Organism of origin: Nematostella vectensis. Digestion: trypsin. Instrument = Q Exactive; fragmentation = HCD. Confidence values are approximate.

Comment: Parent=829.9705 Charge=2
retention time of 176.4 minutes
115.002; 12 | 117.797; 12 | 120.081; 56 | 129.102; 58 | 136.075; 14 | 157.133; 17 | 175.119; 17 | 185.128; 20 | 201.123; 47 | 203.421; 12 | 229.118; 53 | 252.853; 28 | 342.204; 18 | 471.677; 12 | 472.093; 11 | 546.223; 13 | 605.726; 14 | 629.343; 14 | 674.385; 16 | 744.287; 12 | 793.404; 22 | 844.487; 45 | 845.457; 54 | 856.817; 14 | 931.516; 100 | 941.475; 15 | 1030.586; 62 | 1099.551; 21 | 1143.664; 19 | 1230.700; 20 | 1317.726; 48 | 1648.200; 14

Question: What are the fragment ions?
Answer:
931.516  y9
1030.586  y10
229.118  b2
1317.726  y13
201.123  a2
844.487  y8
1230.700  y12
1143.664  y11
342.204  b3
175.119  y1
674.385  y6
629.343  b6

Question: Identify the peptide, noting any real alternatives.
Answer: DLISSLVSGLLTIGDR
Match confidence: firm, 99%
Next best: none

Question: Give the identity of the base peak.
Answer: The peak at m/z 931.516 is assigned to y9, which represents the last 9 residues (SGLLTIGDR), charge 1+.

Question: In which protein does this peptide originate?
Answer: ATP-citrate synthase (NEMVEDRAFT_v1g211386, A7SFA3), residues 900 to 915.

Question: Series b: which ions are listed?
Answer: b2, b3 and b6.